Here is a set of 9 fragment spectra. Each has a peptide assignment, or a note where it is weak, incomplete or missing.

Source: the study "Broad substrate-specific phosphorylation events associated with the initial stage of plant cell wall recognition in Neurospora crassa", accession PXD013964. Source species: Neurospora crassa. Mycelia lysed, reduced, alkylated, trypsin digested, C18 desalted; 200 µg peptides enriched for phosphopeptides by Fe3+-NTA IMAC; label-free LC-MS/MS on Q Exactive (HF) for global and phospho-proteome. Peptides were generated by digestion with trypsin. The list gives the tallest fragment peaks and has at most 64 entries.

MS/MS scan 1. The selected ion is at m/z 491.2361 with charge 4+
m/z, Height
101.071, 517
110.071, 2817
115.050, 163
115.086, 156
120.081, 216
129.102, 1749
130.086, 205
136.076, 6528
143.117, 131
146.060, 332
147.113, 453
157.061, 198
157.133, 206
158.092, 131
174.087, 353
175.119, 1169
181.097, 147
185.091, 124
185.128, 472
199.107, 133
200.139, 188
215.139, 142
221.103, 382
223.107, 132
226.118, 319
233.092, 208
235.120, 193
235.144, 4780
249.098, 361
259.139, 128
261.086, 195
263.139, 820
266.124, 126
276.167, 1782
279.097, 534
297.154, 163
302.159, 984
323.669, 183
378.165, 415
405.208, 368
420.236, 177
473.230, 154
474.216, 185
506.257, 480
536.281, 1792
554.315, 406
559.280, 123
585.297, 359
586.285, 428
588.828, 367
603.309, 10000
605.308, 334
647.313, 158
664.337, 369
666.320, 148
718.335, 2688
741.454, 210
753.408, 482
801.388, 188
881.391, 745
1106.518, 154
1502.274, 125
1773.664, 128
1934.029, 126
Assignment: NSYQHPQAAYHQPYTR with an M+1 precursor
Reliability: 0.85
Elemental formula: C87H121N27O26 | Calculated mass: 1959.8976 Da | Bond coverage: 7 of 15 | Organism: Neurospora crassa | Measured neutral mass: 1960.915 Da (M+1 peak) | Order taken from the database: N1-H5, P6-Q7, A8-Y10, P13-Y14
Peaks accounted for:
101.071,immonium Q
110.071,immonium H
136.076,immonium Y
158.092,y1-NH3
174.087,a2
175.119,y1
259.139,y2-NH3
276.167,y2
297.154,internal PQA
323.669,y5-H2O(2+)
474.216,y7-NH3(2+)
536.281,y4
647.313,y5-NH3
664.337,y5
666.320,y11(2+)
801.388,y6
1106.518,y9

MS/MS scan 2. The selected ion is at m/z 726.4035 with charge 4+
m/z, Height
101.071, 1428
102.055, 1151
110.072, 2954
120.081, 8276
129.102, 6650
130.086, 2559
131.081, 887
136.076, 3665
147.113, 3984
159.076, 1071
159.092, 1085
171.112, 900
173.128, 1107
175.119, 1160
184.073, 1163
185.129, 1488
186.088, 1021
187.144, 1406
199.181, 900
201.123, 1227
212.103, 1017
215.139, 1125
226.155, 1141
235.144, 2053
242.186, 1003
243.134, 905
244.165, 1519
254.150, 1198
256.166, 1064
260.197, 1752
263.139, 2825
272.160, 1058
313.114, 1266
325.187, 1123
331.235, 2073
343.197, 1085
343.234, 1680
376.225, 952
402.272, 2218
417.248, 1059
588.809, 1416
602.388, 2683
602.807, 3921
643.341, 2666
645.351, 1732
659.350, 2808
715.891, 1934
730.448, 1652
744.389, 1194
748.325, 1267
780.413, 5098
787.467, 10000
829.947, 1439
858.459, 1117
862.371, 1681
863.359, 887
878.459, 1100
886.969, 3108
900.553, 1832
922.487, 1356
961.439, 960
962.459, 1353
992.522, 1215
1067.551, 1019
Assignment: KLTPNNQGVDHIIEVGGAGTLGQSLAAIK with an M+1 precursor
Reliability: 0.99
Elemental formula: C126H213N37O41 | Calculated mass: 2900.5720 Da | Bond coverage: 19 of 28 | Organism: Neurospora crassa | Measured neutral mass: 2901.585 Da (M+1 peak) | Order taken from the database: K1-L2, P4-D10, G19-T20, S24-L25
Peaks accounted for:
101.071,immonium Q
102.055,immonium E
110.072,immonium H
129.102,y1-H2O
130.086,y1-NH3
131.081,internal GT-CO
147.113,y1
159.076,internal GT
171.112,internal LG
173.128,internal SL-CO
185.129,internal LA
186.088,internal QG
187.144,internal LT-CO
201.123,internal SL
212.103,internal PN
215.139,internal LT
242.186,b2
243.134,internal IE
254.150,internal GTL-H2O
256.166,internal LAA
260.197,y2
272.160,internal GTL
331.235,y3
343.197,internal AGTL
343.234,b3
402.272,y4
602.388,y6
602.807,b11(2+)
659.350,b12(2+)
715.891,b13(2+)
730.448,y7
780.413,b14(2+)
787.467,y8
829.947,b15(2+)
858.459,b16(2+)
878.459,b17-NH3(2+)
886.969,b17(2+)
900.553,y9
922.487,b18(2+)
992.522,b20-H2O(2+)
1067.551,b10

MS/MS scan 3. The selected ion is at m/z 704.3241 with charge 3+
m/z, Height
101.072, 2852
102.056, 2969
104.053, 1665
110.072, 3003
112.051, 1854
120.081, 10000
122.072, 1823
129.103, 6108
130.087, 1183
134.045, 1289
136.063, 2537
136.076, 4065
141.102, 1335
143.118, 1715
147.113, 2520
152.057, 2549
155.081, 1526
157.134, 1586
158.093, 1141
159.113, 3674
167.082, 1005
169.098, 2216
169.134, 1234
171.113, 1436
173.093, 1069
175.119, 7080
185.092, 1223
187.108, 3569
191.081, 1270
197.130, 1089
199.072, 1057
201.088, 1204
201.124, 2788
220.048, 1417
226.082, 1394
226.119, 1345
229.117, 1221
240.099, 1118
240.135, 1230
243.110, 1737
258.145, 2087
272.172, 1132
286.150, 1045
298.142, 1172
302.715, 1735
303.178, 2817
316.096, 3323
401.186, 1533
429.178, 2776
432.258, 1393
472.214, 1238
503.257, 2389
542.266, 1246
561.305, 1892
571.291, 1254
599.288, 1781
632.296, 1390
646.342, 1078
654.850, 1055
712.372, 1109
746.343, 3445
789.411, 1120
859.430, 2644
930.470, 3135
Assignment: MDS(ph)LIGLNQQALNEAEQR with an M+1 precursor
Reliability: 0.70
Alternative assignments: MDS(ph)LIGLN(deam)QQALNEAEQR (prob. 0.20); MDS(ph)LIGLNQ(deam)QALNEAEQR (prob. 0.05)
A deamidated peptide is hard to tell from a heavier isotope of the unmodified one.
Organism: Neurospora crassa | Measured neutral mass: 2109.950 Da (M+1 peak)
Peaks accounted for (top candidate):
101.072,immonium Q
102.056,immonium E
104.053,immonium M
158.093,y1-NH3
175.119,y1
286.150,y2-NH3
303.178,y2
316.096,b3-H3PO4
429.178,b4-H3PO4
503.257,y4
542.266,b5-H3PO4
599.288,b6-H3PO4
632.296,y5
712.372,b7-H3PO4
746.343,y6
859.430,y7
930.470,y8

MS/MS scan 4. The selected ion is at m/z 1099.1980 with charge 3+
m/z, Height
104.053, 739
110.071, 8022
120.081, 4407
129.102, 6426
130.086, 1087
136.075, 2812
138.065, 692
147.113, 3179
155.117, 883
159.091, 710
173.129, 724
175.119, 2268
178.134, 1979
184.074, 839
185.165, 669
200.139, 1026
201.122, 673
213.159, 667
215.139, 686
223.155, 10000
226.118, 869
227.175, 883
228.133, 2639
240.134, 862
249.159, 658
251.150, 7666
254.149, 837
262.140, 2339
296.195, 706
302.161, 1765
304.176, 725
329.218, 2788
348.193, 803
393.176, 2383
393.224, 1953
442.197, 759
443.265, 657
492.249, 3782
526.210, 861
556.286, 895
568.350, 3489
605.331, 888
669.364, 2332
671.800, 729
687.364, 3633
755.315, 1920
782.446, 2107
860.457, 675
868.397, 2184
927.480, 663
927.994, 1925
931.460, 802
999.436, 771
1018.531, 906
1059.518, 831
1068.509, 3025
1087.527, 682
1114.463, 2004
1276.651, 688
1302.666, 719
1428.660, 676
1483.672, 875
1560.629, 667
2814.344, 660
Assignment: HIC(cam)DTQLMDFDALKDSQSGLGTAALIVMDK with an M+2 precursor
Reliability: 0.75
Alternative assignments: HIC(cam)DTQLMDFDALKDSQ(deam)SGLGTAALIVMDK with an M+1 precursor (prob. 0.15)
A deamidated peptide is hard to tell from a heavier isotope of the unmodified one.
Organism: Neurospora crassa | Measured neutral mass: 3294.572 Da (M+2 peak)
Peaks accounted for (top candidate):
104.053,immonium M
110.071,immonium H
120.081,immonium F
129.102,y1-H2O
130.086,y1-NH3
147.113,y1
185.165,internal IV-CO
213.159,internal IV
223.155,a2
227.175,internal LI
228.133,internal GLG
251.150,b2
262.140,y2
393.176,y3
492.249,y4
526.210,b4
605.331,y5
755.315,b6
868.397,b7
999.436,b8
1114.463,b9

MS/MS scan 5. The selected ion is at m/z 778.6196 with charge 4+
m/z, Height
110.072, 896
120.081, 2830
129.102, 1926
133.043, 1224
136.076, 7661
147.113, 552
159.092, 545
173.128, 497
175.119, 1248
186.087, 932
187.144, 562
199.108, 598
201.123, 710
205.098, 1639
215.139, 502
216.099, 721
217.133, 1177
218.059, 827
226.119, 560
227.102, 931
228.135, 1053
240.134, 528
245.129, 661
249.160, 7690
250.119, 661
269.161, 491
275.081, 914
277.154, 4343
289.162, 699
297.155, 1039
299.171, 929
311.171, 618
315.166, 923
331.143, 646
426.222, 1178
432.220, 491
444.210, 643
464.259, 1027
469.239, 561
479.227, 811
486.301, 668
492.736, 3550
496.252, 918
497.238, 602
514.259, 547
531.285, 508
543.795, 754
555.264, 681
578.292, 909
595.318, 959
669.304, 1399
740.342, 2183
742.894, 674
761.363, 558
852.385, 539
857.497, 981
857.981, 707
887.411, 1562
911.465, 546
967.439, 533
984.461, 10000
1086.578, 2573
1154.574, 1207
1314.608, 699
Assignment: IYINTDKPEIATC(cam)NYC(cam)GLPFANEHNR with an M+1 precursor
Reliability: 0.80
Measured neutral mass: 3110.449 Da (M+1 peak)
Peaks accounted for:
110.072,immonium H
120.081,immonium F
133.043,immonium C(cam)
136.076,immonium Y
175.119,y1
186.087,internal AN
199.108,internal PE-CO
205.098,y3-NH3(2+)
216.099,internal NT
217.133,internal PF-CO
218.059,internal C(cam)G
227.102,internal PE
228.135,internal IN
245.129,internal PF
249.160,a2
275.081,internal C(cam)N
277.154,b2
289.162,y2
331.143,internal C(cam)GL
426.222,y3
444.210,y7(2+)
492.736,y8(2+)
555.264,y4
669.304,y5
740.342,y6
887.411,y7
967.439,y8-NH3
984.461,y8
1154.574,y10
1314.608,y11

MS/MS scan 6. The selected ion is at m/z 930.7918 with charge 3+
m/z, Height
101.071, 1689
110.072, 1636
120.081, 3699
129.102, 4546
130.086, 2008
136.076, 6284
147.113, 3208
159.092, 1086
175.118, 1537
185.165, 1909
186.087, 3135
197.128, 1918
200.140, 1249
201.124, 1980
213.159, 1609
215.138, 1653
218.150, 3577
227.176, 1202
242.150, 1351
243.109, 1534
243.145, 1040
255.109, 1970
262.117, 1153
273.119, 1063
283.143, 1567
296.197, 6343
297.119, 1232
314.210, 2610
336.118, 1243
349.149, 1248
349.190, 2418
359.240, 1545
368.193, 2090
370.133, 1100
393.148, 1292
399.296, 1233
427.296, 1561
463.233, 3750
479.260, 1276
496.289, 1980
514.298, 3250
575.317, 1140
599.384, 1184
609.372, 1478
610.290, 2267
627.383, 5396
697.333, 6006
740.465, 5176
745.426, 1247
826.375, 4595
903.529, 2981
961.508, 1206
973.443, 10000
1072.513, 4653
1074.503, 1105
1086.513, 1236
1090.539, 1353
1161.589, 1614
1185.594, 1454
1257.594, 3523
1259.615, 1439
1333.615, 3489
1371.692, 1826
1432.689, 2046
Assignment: KNASIILYGDGASNQGQVFESFNMAK with an M+1 precursor
Reliability: 0.90
Elemental formula: C122H189N33O40S | Calculated mass: 2788.3490 Da | Bond coverage: 15 of 25 | Organism: Neurospora crassa | Measured neutral mass: 2789.354 Da (M+1 peak) | Order taken from the database: K1-N2, A3-I5, G9-Q15, G16-Q17
Peaks accounted for:
101.071,immonium Q
120.081,immonium F
129.102,y1-H2O
130.086,y1-NH3
136.076,immonium Y
147.113,y1
186.087,internal NA
200.140,y2-H2O
201.124,y2-NH3
218.150,y2
227.176,internal II
243.109,internal NQ
243.145,b2
255.109,internal NAS-H2O
262.117,internal FN
273.119,internal NAS
296.197,internal SII-H2O
314.210,internal SII
336.118,internal YGD
349.149,internal SFN
349.190,y3
463.233,y4
496.289,b5-H2O
514.298,b5
599.384,a6
609.372,b6-H2O
627.383,b6
697.333,y6
740.465,b7
826.375,y7
903.529,b8
973.443,y8
1072.513,y9
1090.539,b21(2+)
1257.594,y11

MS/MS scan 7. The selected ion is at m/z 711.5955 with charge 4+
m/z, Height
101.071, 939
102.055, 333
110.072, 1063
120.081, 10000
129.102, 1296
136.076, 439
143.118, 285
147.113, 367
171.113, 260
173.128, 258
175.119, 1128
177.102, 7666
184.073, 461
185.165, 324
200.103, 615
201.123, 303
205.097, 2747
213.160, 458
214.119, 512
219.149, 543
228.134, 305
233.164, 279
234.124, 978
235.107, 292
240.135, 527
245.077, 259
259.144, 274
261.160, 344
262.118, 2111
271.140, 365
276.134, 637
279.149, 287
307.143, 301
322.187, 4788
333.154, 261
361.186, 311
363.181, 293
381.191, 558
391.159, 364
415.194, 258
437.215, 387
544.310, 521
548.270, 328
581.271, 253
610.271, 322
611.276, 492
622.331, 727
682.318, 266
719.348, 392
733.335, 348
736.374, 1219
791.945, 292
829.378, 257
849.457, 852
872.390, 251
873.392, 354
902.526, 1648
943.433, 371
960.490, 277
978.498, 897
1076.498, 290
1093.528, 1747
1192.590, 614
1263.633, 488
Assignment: GFGFVNFTTHEAAAQAVDELNGKDFR with an M+2 precursor
Reliability: 0.75
Alternative assignments: GFGFVN(deam)FTTHEAAAQAVDELNGKDFR with an M+1 precursor (prob. 0.10)
A deamidated peptide is hard to tell from a heavier isotope of the unmodified one.
Organism: Neurospora crassa | Measured neutral mass: 2842.353 Da (M+2 peak)
Peaks accounted for (top candidate):
101.071,immonium Q
102.055,immonium E
110.072,immonium H
120.081,immonium F
143.118,internal AV-CO
171.113,internal AV
175.119,y1
177.102,a2
200.103,internal AQ
205.097,b2
214.119,internal VN
228.134,internal LN
234.124,a3
245.077,internal DE
262.118,b3
271.140,internal AAQ
322.187,y2
361.186,internal FVN
415.194,internal NGKD
437.215,y3
622.331,y5
719.348,y6-NH3
736.374,y6
849.457,y7
960.490,y8-H2O
978.498,y8
1076.498,y9-NH3
1093.528,y9
1192.590,y10
1263.633,y11

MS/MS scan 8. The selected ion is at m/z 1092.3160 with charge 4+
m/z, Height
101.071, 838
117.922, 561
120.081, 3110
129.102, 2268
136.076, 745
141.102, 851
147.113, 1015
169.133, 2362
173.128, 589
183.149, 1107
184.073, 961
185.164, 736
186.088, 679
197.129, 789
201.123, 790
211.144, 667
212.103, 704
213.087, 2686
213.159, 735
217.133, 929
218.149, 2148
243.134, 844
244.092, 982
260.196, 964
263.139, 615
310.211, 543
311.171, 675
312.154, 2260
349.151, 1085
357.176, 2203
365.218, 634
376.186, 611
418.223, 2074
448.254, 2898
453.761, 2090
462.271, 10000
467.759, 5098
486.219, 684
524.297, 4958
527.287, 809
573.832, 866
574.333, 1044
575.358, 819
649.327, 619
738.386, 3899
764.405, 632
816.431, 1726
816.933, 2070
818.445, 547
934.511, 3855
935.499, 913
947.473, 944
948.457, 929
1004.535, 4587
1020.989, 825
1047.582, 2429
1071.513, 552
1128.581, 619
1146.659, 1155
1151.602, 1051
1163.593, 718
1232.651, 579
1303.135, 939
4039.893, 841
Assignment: AAIRDPNPVIVLENELMYGQVFPM(ox)SEAAQKDDFVIPFGK with an M+1 precursor
Reliability: 0.70
Alternative assignments: AAIRDPNPVIVLEN(deam)ELMYGQVFPM(ox)SEAAQKDDFVIPFGK (prob. 0.15)
A deamidated peptide is hard to tell from a heavier isotope of the unmodified one.
Organism: Neurospora crassa | Measured neutral mass: 4365.235 Da (M+1 peak)
Peaks accounted for (top candidate):
101.071,immonium Q
120.081,immonium F
129.102,y1-H2O
136.076,immonium Y
147.113,y1
310.211,internal PVI
311.171,internal NPV
349.151,internal YGQ
357.176,internal LEN
418.223,b8(2+)
448.254,y4
467.759,b9(2+)
486.219,internal LENE
524.297,b10(2+)
527.287,b5
573.832,b11(2+)
574.333,b11(2+) M+1
738.386,b7
816.431,b15(2+)
816.933,b15(2+) M+1
934.511,b9
948.457,y17(2+)
1047.582,b10
1071.513,y19(2+)
1146.659,b11

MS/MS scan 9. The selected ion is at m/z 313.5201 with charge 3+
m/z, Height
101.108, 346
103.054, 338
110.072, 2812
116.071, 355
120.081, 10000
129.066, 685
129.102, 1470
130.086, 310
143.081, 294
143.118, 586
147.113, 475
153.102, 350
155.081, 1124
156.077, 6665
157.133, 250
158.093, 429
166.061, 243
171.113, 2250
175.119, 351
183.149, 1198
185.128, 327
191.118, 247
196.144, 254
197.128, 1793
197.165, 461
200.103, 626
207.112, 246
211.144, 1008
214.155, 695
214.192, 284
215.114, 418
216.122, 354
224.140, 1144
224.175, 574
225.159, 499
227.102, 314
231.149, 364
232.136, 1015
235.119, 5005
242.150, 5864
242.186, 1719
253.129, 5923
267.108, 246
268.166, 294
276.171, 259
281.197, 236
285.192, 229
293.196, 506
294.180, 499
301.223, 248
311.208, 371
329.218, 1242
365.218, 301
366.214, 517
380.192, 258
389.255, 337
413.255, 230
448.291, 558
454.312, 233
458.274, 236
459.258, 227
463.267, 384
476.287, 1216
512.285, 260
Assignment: KLSFPLPH
Reliability: 0.99
Elemental formula: C46H71N11O10 | Calculated mass: 937.5385 Da | Bond coverage: 6 of 7 | Organism: Neurospora crassa | Measured neutral mass: 937.538 Da | Specificity: one end was not made by the enzyme | Order taken from the database: K1-L2
Peaks accounted for:
101.108,a1
110.072,immonium H
120.081,immonium F
156.077,y1
183.149,internal PL-CO
211.144,internal PL
214.192,a2
224.175,b2-H2O
225.159,b2-NH3
232.136,y4(2+)
235.119,y2-H2O
242.186,b2
253.129,y2
301.223,a3
311.208,b3-H2O
329.218,b3
366.214,y3
448.291,a4
458.274,b4-H2O
459.258,b4-NH3
463.267,y4
476.287,b4